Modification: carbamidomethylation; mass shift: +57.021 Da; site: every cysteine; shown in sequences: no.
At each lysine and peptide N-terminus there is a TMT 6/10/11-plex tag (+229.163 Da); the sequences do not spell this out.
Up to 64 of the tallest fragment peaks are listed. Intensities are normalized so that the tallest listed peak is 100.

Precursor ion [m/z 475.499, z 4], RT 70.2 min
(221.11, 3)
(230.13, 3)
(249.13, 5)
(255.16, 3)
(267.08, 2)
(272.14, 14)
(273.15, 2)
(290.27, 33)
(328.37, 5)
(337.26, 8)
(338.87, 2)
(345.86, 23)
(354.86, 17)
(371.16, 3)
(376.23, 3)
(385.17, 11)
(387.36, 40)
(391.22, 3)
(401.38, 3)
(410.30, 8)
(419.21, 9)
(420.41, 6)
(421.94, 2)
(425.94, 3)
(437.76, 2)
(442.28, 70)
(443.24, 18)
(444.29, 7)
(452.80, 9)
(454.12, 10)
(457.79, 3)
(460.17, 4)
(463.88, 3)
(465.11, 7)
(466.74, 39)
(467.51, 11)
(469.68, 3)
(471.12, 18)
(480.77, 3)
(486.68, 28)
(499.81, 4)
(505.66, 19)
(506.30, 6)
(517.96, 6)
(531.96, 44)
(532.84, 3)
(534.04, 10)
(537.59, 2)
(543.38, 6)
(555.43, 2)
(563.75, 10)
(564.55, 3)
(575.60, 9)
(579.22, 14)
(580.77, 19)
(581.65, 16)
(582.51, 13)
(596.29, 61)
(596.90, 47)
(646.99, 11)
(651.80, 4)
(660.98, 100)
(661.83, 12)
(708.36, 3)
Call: KADCEEEHGIPR, 99%
Modifications: only the fixed ones; Intensity explained: 58%; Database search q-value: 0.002; Measured neutral mass: 1897.967 Da; Stretches of unproven order: K1-D3, C4-E5, P11-R12
Fragment matches: 272.14 [y2], 385.17 [y3], 442.28 [y4], 579.22 [y5], 290.27 [y5²⁺], 708.36 [y6], 354.86 [y6²⁺], 419.21 [y7²⁺], 563.75 [y9²⁺], 387.36 [b3²⁺], 531.96 [b5²⁺], 596.29 [b6²⁺], 660.98 [b7²⁺], 486.68 [b8³⁺], 505.66 [b9³⁺], 471.12 [precursor-H2O⁴⁺], 443.24 [y4 M+1]

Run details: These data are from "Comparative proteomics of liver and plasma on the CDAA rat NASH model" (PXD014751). The sample originates from Rattus norvegicus. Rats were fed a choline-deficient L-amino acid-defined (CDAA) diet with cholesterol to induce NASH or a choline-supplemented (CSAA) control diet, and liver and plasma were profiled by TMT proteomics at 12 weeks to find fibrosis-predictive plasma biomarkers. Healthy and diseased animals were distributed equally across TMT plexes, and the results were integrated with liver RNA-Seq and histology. Recorded for this sample: strain: Han Wistar (RjHan:WI); time: 12 weeks on diet; diet: CDAA and CSAA animals mixed in one TMT plex. Protease: trypsin. Instrument: Orbitrap Fusion Lumos, CID. Fragments were measured at unit resolution, so match them within 0.5 m/z.